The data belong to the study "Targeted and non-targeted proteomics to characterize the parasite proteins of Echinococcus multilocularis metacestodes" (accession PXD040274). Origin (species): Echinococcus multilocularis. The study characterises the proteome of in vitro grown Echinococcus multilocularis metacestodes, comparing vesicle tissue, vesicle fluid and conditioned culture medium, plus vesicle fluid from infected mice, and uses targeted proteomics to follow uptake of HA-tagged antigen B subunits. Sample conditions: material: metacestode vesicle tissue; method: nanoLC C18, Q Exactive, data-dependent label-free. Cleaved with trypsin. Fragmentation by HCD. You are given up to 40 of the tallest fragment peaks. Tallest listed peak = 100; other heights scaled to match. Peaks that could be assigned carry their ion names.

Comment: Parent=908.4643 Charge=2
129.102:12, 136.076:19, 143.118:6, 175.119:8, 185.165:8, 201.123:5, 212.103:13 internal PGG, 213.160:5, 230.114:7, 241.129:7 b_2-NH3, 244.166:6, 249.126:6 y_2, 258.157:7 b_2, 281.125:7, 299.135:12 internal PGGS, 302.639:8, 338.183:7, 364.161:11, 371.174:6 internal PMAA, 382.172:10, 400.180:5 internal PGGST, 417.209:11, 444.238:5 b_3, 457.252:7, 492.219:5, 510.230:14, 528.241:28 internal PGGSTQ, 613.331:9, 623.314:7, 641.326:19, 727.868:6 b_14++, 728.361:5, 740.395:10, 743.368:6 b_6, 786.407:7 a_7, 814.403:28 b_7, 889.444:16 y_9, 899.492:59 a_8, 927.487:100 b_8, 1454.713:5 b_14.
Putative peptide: TRWPMAAIPGGSTQLVM
Certainty: probable, 90%
Other contenders: n/a
Formula: C80H130N22O22S2; Precursor error: -1.7 ppm; Intensity explained: 61%; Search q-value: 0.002; From protein: Microtubule associated protein 1S (EmuJ_000346700, A0A068XZZ3); Observed mass: 1814.914 Da; Residues whose order the peaks leave open: T1-R2, P4-A6, P9-Q14, V16-M17